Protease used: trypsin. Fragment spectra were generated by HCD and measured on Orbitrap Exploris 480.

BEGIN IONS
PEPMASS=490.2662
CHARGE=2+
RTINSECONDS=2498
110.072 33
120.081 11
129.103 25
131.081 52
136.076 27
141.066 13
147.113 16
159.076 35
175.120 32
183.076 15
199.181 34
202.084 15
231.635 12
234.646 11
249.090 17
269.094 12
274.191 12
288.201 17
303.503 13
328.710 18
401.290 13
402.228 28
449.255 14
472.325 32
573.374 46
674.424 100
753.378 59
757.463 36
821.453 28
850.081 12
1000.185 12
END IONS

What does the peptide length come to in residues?
Peptide length = 9 residues.

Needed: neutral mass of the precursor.
Mass (neutral) 978.518 Da, computed as (m/z − 1.00728) × 2.

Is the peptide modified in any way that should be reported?
Yes, it has oxidation on M3.

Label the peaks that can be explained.
131.081  a2
141.066  b2-H2O
159.076  b2
175.120  y1
249.090  internal-M(+15.99)T
288.201  y2
328.710  y6-H2O^2
401.290  y3
402.228  y7-H2O^2
472.325  y4
573.374  y5
674.424  y6
757.463  y7-CH4SO
821.453  y7

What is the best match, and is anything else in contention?
- SAM(+15.99)TTALLR: high, 99%